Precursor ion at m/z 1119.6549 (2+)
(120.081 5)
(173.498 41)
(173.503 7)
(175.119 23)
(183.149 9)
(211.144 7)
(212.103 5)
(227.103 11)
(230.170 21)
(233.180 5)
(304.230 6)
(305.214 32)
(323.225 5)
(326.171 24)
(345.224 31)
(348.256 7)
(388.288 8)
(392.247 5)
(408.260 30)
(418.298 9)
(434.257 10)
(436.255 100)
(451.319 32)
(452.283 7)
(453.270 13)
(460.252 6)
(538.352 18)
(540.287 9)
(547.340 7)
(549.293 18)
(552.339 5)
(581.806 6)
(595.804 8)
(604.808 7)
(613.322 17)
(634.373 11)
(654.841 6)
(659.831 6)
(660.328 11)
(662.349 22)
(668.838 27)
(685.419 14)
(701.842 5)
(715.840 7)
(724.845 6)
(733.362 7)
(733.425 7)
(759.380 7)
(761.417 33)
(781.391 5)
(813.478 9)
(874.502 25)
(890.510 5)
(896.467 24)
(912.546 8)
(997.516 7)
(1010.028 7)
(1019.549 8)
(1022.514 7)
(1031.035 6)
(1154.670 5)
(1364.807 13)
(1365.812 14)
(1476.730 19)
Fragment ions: 451.319 = y(1); 538.352 = y(2); 685.419 = y(3); 813.478 = y(4); 912.546 = y(5); 1154.670 = y(7); 1364.807 = y(9); 436.255 = b(1); 662.349 = b(3); 761.417 = b(4); 874.502 = b(5); 408.260 = a(1); 733.425 = a(4); 326.171 = PEV internal; 453.270 = PILE internal; 552.339 = PILEV internal; 120.081 = imm. F; 305.214 = intact tag; 1365.812 = y(9) iso1
Best match: [TMTpro]-MPEVIPILEVQFSK[TMTpro]
Confidence in the match: confident
Monoisotopic mass: 2237.2991 Da
Intensity explained: 46%
Cleavages seen: 10 of 13
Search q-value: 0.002
From protein: Synaptosomal-associated protein 47 (Snap47, Q6P6S0)
Position in protein: 287-300

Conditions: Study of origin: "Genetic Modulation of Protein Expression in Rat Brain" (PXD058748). Sample species: Rattus norvegicus. Sample details: material: whole brain. The digest was prepared with trypsin. Recorded with HCD fragmentation (instrument: Orbitrap Fusion).